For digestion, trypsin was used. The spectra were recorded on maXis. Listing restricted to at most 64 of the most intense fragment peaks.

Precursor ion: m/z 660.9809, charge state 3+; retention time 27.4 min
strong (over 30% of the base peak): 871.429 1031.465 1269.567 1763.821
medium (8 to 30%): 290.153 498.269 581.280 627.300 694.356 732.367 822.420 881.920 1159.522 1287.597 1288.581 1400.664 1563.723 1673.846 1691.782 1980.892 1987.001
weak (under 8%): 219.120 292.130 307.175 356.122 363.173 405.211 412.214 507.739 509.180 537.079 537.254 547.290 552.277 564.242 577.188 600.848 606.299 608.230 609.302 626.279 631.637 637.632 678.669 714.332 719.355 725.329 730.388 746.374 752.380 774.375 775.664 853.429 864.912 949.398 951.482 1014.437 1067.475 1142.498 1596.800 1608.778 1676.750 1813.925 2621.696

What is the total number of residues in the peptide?
Peptide length = 16 residues.

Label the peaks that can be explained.
y7 871.43, y8 1031.47, y10-H2O 1269.57, y14²⁺ 881.92, y9 1159.52, y13 1691.78, y12 1563.72, y5 627.30, y10 1287.60, y11 1400.66, b5 581.28, y4 498.27, b3 290.15, b7 822.42, b6 694.36, internal PFEDHV 725.33, internal QYL 405.21, y6 774.38, b5-NH3 564.24, y5-H2O 609.30, y7-H2O 853.43, internal QY 292.13, y9-NH3 1142.50, y8-NH3 1014.44

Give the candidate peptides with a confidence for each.
AFAQYLQQC[Carbamidomethyl]PFEDHVK
Chance of being right: 99%

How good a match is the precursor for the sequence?
Expected m/z 660.9806; deviation +0.4 ppm.

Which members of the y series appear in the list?
y4, y5, y6, y7, y8, y9, y10, y11, y12, y13 and y14.